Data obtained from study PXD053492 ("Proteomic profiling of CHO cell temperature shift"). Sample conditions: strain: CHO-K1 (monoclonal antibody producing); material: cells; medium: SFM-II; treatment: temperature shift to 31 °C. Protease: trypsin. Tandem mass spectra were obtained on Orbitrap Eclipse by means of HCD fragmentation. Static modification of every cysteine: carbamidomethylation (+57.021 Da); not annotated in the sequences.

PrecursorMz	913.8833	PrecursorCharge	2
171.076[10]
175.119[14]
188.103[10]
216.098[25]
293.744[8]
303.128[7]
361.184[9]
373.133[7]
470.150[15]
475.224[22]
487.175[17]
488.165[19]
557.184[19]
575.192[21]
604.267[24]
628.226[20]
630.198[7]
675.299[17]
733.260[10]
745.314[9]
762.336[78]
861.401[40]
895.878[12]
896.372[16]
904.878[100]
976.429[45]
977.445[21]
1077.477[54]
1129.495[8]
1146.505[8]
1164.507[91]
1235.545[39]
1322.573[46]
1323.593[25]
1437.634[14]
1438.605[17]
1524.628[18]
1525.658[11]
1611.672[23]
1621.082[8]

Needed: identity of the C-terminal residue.
Arginine, R.

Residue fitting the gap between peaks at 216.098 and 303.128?
Peak-to-peak difference 87.030; matches serine (S), residue mass 87.032.

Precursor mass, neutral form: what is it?
1825.752 Da, the result of (m/z minus 1.00728) times 2.

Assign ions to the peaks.
m/z 175.119: y1 +R
m/z 361.184: y3 +GE
m/z 475.224: y4 +N
m/z 604.267: y5 +E
m/z 675.299: y6 +A
m/z 762.336: y7 +S
m/z 861.401: y8 +V
m/z 976.429: y9 +D
m/z 1077.477: y10 +T
m/z 1164.507: y11 +S
m/z 1235.545: y12 +A
m/z 1322.573: y13 +S
m/z 1524.628: y15 +SD
m/z 1611.672: y16 +S
m/z 216.098: b2 +QS
m/z 303.128: b3 +S
m/z 745.314: y7-17
m/z 1146.505: y11-18
m/z 373.133: b4-17
m/z 487.175: b5-18
m/z 488.165: b5-17
m/z 575.192: b6-17
m/z 733.260: b8-17
m/z 188.103: a2
m/z 904.878: parent-18^2

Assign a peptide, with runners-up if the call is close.
QSSSDSASTDVSAENGER, 99%

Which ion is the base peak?
At m/z 904.878: parent-18^2, corresponding to the whole peptide after loss of water.

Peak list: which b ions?
b2 and b3.

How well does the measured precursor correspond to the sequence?
Calculation gives m/z 913.8854, hence an error of -2.3 ppm.

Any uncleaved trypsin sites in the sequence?
No.